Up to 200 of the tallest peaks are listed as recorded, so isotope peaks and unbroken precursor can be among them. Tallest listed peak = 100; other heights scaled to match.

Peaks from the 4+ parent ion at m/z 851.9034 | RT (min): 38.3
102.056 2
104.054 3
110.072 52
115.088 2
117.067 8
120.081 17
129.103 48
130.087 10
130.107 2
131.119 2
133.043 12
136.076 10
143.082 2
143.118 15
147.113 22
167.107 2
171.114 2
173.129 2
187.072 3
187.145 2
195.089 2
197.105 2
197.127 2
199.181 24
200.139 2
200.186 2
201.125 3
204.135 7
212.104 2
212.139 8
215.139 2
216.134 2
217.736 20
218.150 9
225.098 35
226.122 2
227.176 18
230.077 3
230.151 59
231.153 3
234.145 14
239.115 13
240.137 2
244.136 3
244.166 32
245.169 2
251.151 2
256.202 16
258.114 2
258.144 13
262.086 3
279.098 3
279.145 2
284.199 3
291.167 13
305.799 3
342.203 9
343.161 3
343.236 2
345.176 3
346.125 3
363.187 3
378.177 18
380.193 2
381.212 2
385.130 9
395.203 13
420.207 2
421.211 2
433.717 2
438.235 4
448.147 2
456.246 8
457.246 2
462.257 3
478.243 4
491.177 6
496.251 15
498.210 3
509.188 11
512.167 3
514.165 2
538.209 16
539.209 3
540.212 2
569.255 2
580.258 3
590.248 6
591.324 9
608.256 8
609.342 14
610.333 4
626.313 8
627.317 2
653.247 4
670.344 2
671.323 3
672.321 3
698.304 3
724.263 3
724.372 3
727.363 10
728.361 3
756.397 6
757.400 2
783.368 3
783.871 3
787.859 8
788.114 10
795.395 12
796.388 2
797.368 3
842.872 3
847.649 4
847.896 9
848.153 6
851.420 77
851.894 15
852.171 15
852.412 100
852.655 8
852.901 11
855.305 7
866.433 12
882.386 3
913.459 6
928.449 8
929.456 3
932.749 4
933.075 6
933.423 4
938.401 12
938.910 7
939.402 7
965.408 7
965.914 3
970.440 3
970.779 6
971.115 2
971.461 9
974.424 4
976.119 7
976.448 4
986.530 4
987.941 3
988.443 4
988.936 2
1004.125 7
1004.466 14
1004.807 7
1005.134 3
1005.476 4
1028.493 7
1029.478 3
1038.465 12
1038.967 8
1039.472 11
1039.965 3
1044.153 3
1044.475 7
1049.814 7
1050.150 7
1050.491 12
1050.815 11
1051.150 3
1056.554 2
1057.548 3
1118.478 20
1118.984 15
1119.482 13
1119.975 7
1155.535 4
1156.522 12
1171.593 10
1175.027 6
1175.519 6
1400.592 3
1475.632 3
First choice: (+57.02)-SLHTLFGDKLC(+57.02)TVATLRETYGEMADC(+57.02)C(+57.02)AK 70%
Measured neutral mass: 3403.584 Da
Ions assigned: 102.06 imm. E; 104.05 imm. M; 110.07 imm. H; 117.07 a1; 120.08 imm. F; 129.10 y1-H2O; 130.09 y1-NH3; 130.11 y1-H2O isotope; 133.04 imm. C(cam); 136.08 imm. Y; 143.12 VA-CO internal; 147.11 y1; 171.11 VA internal; 187.07 GE internal; 187.15 TL-CO internal; 197.13 TL-H2O internal; 200.14 y2-H2O; 201.13 y2-NH3; 215.14 TL internal; 218.15 y2; 230.15 a2; 231.15 a2 isotope; 239.12 HT internal; 240.14 b2-H2O; 251.15 LH internal; 258.14 b2; 262.09 C(+57.02)T internal; 378.18 y3; 395.20 b3; 478.24 b4-H2O; 496.25 b4; 538.21 y4; 539.21 y4 isotope; 540.21 y4 2nd isotope; 591.32 b5-H2O; 609.34 b5; 653.25 y5; 724.26 y6; 756.40 b6; 757.40 b6 isotope; 847.65 precursor-NH3++++; 847.90 precursor-NH3++++ isotope; 848.15 precursor-NH3++++ 2nd isotope; 851.89 precursor++++; 855.31 y7; 928.45 b8; 929.46 b8 isotope; 932.75 y24+++; 938.40 y16++; 938.91 y16++ isotope; 970.44 y25+++; 970.78 y25+++ isotope; 971.12 y25+++ 2nd isotope; 987.94 y17++; 988.44 y17++ isotope; 988.94 y17++ 2nd isotope; 1004.13 y26+++; 1004.47 y26+++ isotope; 1004.81 y26+++ 2nd isotope; 1005.13 y26+++ 3rd isotope; 1029.48 y18-H2O++; 1038.47 y18++; 1038.97 y18++ isotope; 1039.47 y18++ 2nd isotope; 1049.81 y27+++; 1050.15 y27+++ isotope; 1050.49 y27+++ 2nd isotope; 1056.55 b9; 1057.55 b9 isotope; 1118.48 y19++; 1118.98 y19++ isotope; 1119.48 y19++ 2nd isotope; 1119.98 y19++ 3rd isotope; 1175.03 y20++; 1175.52 y20++ isotope

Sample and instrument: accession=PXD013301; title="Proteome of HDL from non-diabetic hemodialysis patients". The sample analysed here came from Homo sapiens. Sample conditions: material: HDL from plasma; clinical group: hemodialysis, non-diabetic. Protein digestion was performed with trypsin. Spectra from Q Exactive.